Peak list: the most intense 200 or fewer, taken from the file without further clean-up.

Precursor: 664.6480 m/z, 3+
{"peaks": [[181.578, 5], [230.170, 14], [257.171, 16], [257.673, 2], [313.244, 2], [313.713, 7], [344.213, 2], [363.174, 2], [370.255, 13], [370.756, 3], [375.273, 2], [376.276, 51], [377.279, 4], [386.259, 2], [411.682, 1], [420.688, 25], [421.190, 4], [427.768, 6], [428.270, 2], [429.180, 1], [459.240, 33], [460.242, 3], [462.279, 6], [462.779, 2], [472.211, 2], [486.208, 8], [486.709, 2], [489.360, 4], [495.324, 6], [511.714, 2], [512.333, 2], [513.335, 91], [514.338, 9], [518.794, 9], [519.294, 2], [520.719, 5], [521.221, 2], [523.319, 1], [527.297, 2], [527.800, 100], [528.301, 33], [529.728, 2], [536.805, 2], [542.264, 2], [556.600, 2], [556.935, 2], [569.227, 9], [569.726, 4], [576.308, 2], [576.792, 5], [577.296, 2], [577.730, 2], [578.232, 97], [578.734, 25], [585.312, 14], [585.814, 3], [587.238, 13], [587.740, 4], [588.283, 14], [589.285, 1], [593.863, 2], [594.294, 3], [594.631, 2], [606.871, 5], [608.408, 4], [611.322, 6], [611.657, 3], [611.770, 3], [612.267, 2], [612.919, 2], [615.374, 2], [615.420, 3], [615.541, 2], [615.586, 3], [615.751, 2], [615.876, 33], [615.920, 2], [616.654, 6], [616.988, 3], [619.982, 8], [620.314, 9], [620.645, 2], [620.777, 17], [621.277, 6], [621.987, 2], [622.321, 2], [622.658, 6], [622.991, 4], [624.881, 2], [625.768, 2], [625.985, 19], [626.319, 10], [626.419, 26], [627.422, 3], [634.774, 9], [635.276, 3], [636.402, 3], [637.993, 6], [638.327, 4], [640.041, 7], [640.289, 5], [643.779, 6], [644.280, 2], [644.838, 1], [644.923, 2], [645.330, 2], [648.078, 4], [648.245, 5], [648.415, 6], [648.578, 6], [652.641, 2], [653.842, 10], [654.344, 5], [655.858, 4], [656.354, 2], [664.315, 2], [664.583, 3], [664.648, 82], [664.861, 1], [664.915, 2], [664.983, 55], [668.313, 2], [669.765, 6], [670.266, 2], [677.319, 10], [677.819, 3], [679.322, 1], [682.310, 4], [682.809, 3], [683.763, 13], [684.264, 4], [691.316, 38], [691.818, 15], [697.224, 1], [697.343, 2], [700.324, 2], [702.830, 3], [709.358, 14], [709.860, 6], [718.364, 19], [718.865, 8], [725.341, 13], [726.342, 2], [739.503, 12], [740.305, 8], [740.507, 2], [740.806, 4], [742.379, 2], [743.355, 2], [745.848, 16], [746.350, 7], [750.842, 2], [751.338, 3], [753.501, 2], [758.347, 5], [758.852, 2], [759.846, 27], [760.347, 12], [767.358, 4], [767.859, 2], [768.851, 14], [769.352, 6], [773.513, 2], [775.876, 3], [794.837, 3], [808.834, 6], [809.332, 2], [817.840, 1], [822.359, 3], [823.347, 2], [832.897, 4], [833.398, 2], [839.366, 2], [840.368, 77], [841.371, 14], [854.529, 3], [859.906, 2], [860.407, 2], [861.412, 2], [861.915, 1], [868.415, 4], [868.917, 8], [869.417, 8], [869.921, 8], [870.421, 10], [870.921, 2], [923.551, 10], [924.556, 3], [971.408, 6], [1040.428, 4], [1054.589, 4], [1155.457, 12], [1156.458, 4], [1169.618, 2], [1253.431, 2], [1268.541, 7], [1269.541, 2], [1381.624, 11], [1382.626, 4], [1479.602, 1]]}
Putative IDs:
1) (tmt)-NDEHDMS(ph)DILHK(tmt), near certain
Mods: a TMT 6/10/11-plex tag on the N-terminus, phosphorylation on S7 and a TMT 6/10/11-plex tag on K12
Precursor error: -0.2 ppm
Matched intensity: 71%
Cleavages seen: 11 of 11
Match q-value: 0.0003
Protein: Dihydrofolate synthase/folylpolyglutamate synthase (PF3D7_1324800, Q8IE69)
Position in protein: 36-47
Species: Plasmodium falciparum
Observed mass: 1990.922 Da
Stretches of unproven order: none
Annotated peaks: 230.170 -> whole tag | 257.171 -> y2 2+ | 257.673 -> y2 2+ 13C | 313.713 -> y3 2+ | 344.213 -> b1 | 363.174 -> b4 2+ | 370.255 -> y4 2+ | 370.756 -> y4 2+ 13C | 376.276 -> y1 | 377.279 -> y1 13C | 411.682 -> b5-H2O 2+ | 420.688 -> b5 2+ | 421.190 -> b5 2+ 13C | 427.768 -> y5 2+ | 428.270 -> y5 2+ 13C | 459.240 -> b2 | 460.242 -> b2 13C | 462.279 -> y6-H3PO4 2+ | 462.779 -> y6-H3PO4 2+ 13C | 486.208 -> b6 2+ | 486.709 -> b6 2+ 13C | 495.324 -> y2-H2O | 513.335 -> y2 | 514.338 -> y2 13C | 520.719 -> b7-H3PO4 2+ | 521.221 -> b7-H3PO4 2+ 13C | 527.800 -> y7-H3PO4 2+ | 528.301 -> y7-H3PO4 2+ 13C | 576.792 -> y7 2+ | 577.296 -> y7 2+ 13C | 578.232 -> b8-H3PO4 2+ | 578.734 -> b8-H3PO4 2+ 13C | 585.312 -> y8-H3PO4 2+ | 585.814 -> y8-H3PO4 2+ 13C | 588.283 -> b3 | 589.285 -> b3 13C | 608.408 -> y3-H2O | 626.419 -> y3 | 627.422 -> y3 13C | 634.774 -> b9-H3PO4 2+ | 635.276 -> b9-H3PO4 2+ 13C | 653.842 -> y9-H3PO4 2+ | 654.344 -> y9-H3PO4 2+ 13C | 664.648 -> p 3+ | 664.983 -> p 3+ 13C | 683.763 -> b9 2+ | 684.264 -> b9 2+ 13C | 691.316 -> b10-H3PO4 2+ | 691.818 -> b10-H3PO4 2+ 13C | 697.343 -> a4 | 702.830 -> y9 2+ | 718.364 -> y10-H3PO4 2+ | 718.865 -> y10-H3PO4 2+ 13C | 725.341 -> b4 | 726.342 -> b4 13C | 739.503 -> y4 | 740.305 -> b10 2+ | 740.507 -> y4 13C | 740.806 -> b10 2+ 13C | 758.347 -> y10-H2O 2+ | 758.852 -> y10-H2O 2+ 13C | 759.846 -> b11-H3PO4 2+ | 760.347 -> b11-H3PO4 2+ 13C | 767.358 -> y10 2+ | 767.859 -> y10 2+ 13C | 775.876 -> y11-H3PO4 2+ | 808.834 -> b11 2+ | 809.332 -> b11 2+ 13C | 822.359 -> b5-H2O | 823.347 -> b5-NH3 | 840.368 -> b5 | 841.371 -> b5 13C | 854.529 -> y5 | 923.551 -> y6-H3PO4 | 924.556 -> y6-H3PO4 13C | 971.408 -> b6 | 1040.428 -> b7-H3PO4 | 1054.589 -> y7-H3PO4 | 1155.457 -> b8-H3PO4 | 1156.458 -> b8-H3PO4 13C | 1169.618 -> y8-H3PO4 | 1253.431 -> b8 | 1268.541 -> b9-H3PO4 | 1269.541 -> b9-H3PO4 13C | 1381.624 -> b10-H3PO4 | 1382.626 -> b10-H3PO4 13C | 1479.602 -> b10

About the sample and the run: The sample material stems from Plasmodium falciparum 3D7. Saponin-lysed schizont pellets, urea lysis, LysC/trypsin digestion, TMT10plex labelling and pooling, SMOAC (TiO2 then Fe-NTA) phosphopeptide enrichment, basic reversed-phase fractionation; Orbitrap Eclipse with HCD MS2 or SPS-MS3 acquisition. Sample conditions: strain: 3D7 DiCre PP7-HA:loxP; material: schizonts (saponin-lysed parasite pellet); medium: RPMI 1640 with Albumax II in human erythrocytes; extract: SMOAC phosphopeptide enrichment, basic reversed-phase fractionation; tmt channels: vehicle (DMSO) vs rapamycin-induced PP7 disruption, 5 each; fraction: fraction 4. Cleavage enzyme: trypsin. How were the spectra acquired? On Orbitrap Eclipse, using CID.